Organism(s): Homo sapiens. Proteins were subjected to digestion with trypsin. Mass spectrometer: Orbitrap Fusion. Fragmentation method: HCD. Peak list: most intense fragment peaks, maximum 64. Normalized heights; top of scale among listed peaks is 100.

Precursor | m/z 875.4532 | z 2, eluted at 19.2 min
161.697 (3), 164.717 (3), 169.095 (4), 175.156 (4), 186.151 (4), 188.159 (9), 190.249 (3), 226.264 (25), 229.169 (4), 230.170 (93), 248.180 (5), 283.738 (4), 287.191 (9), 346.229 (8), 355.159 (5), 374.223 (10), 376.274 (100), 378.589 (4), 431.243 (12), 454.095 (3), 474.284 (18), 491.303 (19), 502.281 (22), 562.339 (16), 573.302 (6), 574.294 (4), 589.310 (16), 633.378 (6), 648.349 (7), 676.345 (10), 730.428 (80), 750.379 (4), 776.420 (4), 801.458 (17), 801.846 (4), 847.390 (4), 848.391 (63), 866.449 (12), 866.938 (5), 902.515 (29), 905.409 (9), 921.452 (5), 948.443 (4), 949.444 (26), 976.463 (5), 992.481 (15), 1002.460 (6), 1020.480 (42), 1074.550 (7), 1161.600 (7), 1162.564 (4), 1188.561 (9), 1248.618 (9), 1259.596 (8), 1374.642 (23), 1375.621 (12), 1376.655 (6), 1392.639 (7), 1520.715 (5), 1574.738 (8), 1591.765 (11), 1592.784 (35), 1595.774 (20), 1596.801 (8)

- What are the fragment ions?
  169.095: AP internal; 230.170: tag ion; 287.191: b_1; 346.229: a_2; 355.159: PAAD internal; 374.223: b_2; 376.274: y_1; 431.243: b_3; 474.284: a_4; 491.303: y_2; 502.281: b_4; 562.339: y_3; 589.310: b_5; 633.378: y_4; 648.349: a_6; 676.345: b_6; 730.428: y_5; 801.458: y_6; 848.391: b_8; 866.449: precursor-H2O²⁺; 866.938: precursor-NH3²⁺; 902.515: y_7; 921.452: a_9; 949.444: b_9; 992.481: a_10; 1002.460: b_10-H2O; 1020.480: b_10; 1074.550: y_9; 1161.600: y_10; 1188.561: b_12; 1248.618: y_11; 1259.596: b_13; 1374.642: b_14

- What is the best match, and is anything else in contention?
  1. (tmt)-GSGASSGDTAPAADK(tmt), 0.99

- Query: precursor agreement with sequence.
  The calculated value is m/z 875.4546, and the resulting error is -1.6 ppm.

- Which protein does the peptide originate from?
  Alpha-1,2-mannosyltransferase ALG9 (ALG9, Q9H6U8), residues 12 to 26.